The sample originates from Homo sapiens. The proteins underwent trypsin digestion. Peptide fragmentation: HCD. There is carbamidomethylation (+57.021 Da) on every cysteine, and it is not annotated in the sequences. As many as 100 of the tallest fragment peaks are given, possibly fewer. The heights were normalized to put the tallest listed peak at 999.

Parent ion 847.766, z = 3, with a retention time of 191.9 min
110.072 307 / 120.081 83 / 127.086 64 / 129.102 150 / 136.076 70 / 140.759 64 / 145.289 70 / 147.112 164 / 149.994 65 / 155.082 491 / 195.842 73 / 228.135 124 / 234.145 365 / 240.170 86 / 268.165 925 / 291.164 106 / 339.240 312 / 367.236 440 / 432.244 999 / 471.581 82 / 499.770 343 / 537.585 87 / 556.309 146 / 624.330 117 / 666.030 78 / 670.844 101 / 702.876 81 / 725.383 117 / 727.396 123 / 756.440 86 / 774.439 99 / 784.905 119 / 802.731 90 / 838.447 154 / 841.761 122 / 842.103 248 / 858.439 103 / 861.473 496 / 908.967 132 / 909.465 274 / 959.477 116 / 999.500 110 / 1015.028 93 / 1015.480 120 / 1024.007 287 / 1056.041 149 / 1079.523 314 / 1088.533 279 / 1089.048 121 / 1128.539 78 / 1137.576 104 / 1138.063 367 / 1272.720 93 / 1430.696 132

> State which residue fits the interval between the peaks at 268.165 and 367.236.
The residue matching the gap of 99.071 is valine (V), residue mass 99.068.

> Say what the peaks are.
110.07 -> immonium H | 120.08 -> immonium F | 127.09 -> a2 | 129.10 -> y1-H2O | 147.11 -> y1 | 155.08 -> b2 | 228.14 -> int VQ | 234.15 -> y2 | 240.17 -> a3 | 268.17 -> b3 | 339.24 -> a4 | 367.24 -> b4 | 432.24 -> y4 | 499.77 -> y10++ | 556.31 -> y11++ | 624.33 -> b6 | 670.84 -> y14++ | 725.38 -> b7 | 727.40 -> y15++ | 756.44 -> y8-H2O | 774.44 -> y8 | 784.91 -> y16++ | 841.76 -> precursor-H2O+++ | 842.10 -> precursor-NH3+++ | 858.44 -> y17++ | 861.47 -> y9 | 908.97 -> y18++ | 909.47 -> y18++ M+1 | 959.48 -> y19++ | 1015.48 -> y20-NH3++ | 1024.01 -> y20++ | 1079.52 -> y21-NH3++ | 1088.53 -> b10 | 1128.54 -> y22-H2O++ | 1137.58 -> y22++ | 1430.70 -> b14

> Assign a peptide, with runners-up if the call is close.
PGIVQETTFDLGGDIHSGTALPTSK 0.99

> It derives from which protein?
Afadin (AFDN, P55196), residues 526 to 550.

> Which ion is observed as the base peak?
The peak at m/z 432.244 is y4: the last 4 residues (PTSK), charge 1+.